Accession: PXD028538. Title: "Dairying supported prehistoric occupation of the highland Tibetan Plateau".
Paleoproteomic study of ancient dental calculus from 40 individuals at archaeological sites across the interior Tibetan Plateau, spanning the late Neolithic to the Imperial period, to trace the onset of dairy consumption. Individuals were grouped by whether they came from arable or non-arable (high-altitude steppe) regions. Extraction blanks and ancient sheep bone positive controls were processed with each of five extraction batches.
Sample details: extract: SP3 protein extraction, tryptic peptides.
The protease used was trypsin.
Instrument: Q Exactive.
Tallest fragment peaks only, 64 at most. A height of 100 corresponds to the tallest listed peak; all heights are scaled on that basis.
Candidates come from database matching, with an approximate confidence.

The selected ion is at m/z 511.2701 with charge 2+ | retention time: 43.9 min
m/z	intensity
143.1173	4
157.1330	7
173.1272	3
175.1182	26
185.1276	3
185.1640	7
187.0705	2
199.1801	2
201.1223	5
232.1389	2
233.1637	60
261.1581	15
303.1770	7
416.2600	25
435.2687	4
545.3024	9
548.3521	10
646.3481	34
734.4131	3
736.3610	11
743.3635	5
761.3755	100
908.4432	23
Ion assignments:
157.1330 LA-CO internal
175.1182 y1
185.1276 LA internal
232.1389 y2
233.1637 a2
261.1581 b2
303.1770 y3
416.2600 y4
545.3024 y5
646.3481 y6
743.3635 y7-H2O
761.3755 y7
908.4432 y8
Top candidate: LFDTELAGR (confidence 0.99)
Modifications: none; Chemical formula: C45H72N12O15; Theoretical neutral mass: 1020.5240 Da; Mass error: +1.6 ppm; Bond coverage: 8 of 8; Neutral mass: 1020.526 Da; Residues whose order the peaks leave open: none